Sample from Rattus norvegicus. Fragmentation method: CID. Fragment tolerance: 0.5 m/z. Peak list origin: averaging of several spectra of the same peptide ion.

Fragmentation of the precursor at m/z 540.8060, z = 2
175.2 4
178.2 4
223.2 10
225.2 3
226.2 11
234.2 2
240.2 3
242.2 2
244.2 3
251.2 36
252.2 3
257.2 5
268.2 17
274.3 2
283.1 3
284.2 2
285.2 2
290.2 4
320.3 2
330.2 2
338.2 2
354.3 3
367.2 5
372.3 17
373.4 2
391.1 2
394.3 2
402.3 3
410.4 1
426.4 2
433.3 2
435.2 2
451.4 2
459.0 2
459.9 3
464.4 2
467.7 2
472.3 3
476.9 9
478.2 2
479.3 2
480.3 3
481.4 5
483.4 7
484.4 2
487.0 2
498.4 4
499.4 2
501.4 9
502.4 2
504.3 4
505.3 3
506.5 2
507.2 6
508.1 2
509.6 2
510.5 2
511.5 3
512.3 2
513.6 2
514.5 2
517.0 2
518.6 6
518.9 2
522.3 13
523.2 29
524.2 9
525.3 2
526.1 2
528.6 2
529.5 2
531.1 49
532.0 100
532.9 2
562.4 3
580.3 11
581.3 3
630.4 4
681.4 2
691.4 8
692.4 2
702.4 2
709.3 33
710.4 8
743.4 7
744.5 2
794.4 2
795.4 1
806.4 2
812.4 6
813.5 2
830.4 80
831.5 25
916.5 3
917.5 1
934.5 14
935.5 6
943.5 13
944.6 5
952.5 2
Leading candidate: HLSLEEPKK, 0.99
Mods: none
Molecular formula: C48H81N13O15
Cleavages seen: 7 of 8
Source protein: Insulin-like growth factor-binding protein 2 (Igfbp2, P12843)
Location: 188-196
Order not shown by the fragments: P7-K8
Ions assigned: 372.3 is y3, 501.4 is y4, 630.4 is y5, 743.4 is y6, 830.4 is y7, 943.5 is y8, 338.2 is b3, 226.2 is b4 2+, 580.3 is b5, 709.3 is b6, 934.5 is b8, 257.2 is y2-H2O, 354.3 is y3-H2O, 812.4 is y7-H2O, 433.3 is b4-H2O, 691.4 is b6-H2O, 916.5 is b8-H2O, 223.2 is a2, 251.2 is b2 or y4 2+, 532.0 is prec-H2O 2+, 373.4 is y3 isotope, 502.4 is y4 isotope, 581.3 is b5 isotope, 692.4 is b6-H2O isotope, 710.4 is b6 isotope, 744.5 is y6 isotope, 831.5 is y7 isotope, 935.5 is b8 isotope, 944.6 is y8 isotope